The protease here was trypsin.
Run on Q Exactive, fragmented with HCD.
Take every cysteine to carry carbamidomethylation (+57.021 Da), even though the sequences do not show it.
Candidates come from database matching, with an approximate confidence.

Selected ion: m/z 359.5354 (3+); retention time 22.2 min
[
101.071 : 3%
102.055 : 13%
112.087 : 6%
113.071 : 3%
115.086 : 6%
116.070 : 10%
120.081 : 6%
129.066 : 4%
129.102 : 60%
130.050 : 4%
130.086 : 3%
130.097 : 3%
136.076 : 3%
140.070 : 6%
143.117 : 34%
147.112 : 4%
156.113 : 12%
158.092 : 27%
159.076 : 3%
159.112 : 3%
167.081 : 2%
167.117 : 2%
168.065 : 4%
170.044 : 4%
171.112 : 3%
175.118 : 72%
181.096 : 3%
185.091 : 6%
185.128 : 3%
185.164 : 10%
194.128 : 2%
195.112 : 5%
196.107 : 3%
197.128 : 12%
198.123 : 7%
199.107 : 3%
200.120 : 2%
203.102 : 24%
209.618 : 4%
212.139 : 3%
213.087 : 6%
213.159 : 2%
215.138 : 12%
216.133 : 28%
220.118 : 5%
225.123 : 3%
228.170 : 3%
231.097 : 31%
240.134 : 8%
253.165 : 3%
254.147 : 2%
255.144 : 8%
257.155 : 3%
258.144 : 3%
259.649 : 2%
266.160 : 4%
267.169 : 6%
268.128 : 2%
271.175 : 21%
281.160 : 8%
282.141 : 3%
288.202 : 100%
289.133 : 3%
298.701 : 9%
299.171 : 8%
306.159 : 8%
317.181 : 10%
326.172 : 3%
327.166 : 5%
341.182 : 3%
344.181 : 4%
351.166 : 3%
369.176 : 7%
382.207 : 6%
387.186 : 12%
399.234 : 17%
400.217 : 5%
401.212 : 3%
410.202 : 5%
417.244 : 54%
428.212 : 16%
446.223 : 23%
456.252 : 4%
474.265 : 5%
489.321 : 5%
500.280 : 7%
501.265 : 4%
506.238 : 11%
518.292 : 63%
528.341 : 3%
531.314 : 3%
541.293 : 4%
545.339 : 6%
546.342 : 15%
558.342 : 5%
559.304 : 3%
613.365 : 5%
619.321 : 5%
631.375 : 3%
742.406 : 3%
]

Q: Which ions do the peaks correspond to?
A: immonium E (102.055), immonium R-NH3 (112.087), y1-NH3+ (158.092), y1+ (175.118), internal IT-H2O (197.128), b2-H2O+ (198.123), b2-NH3+ (199.107), y3-H2O++ (200.120), internal TE-CO (203.102), internal TE-H2O (213.087), internal IT (215.138), b2+ (216.133), internal TE (231.097), y4++ (259.649), y2-NH3+ (271.175), y2+ (288.202), b3-H2O+ (299.171), b3+ (317.181), internal TEI-H2O (326.172), internal TEI (344.181), y3-H2O+ (399.234), y3-NH3+ (400.217), y3+ (417.244), b4-H2O+ (428.212), b4+ (446.223), y4-H2O+ (500.280), y4-NH3+ (501.265), y4+ (518.292), a5+ (531.314), b5-H2O+ (541.293), b5+ (559.304), y5-H2O+ (613.365), y5+ (631.375), y6-H2O+ (742.406)

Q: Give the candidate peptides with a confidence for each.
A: SKTEITELR - high

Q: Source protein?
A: Keratin, type I cytoskeletal 13 (KRT13, P13646, Homo sapiens), residues 317 to 325.

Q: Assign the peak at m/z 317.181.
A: Ion: b3+. m/z: 317.181. Corresponds to the first 3 residues (SKT), charge 1+.

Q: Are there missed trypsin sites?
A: It contains 1, located after K2.